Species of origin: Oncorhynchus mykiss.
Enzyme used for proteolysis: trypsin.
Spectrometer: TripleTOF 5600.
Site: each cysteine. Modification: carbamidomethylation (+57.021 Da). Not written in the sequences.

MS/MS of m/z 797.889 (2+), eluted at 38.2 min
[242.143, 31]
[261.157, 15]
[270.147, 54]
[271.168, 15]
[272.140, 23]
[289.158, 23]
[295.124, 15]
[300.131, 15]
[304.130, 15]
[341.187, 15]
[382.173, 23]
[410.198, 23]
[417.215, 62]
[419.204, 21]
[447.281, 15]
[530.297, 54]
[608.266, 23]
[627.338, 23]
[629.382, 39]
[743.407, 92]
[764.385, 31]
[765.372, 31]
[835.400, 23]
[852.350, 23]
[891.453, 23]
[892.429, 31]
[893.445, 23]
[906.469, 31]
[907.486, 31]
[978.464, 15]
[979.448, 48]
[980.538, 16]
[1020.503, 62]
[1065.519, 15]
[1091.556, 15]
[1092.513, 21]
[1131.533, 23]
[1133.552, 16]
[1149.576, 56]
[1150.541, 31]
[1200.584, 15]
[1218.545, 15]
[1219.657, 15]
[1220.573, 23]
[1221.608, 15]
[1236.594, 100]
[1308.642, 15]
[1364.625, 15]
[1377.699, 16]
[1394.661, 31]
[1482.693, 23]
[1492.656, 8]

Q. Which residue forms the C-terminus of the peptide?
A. Residue: arginine (R).

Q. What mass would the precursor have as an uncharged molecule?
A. From (m/z − 1.00728) × 2 we get 1593.763 Da.

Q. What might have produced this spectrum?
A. ISSASENYNVIQNR
Estimated confidence: very likely, 90%
Alternative assignments: none

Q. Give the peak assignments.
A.
b3-H2O 270.147
y2-NH3 272.140
y2 289.158
b4-H2O 341.187
y3 417.215
y4 530.297
y5 629.382
y6 743.407
b8 852.350
y7 906.469
y8 1020.503
y9-H2O 1131.533
y9 1149.576
y10 1236.594
y12 1394.661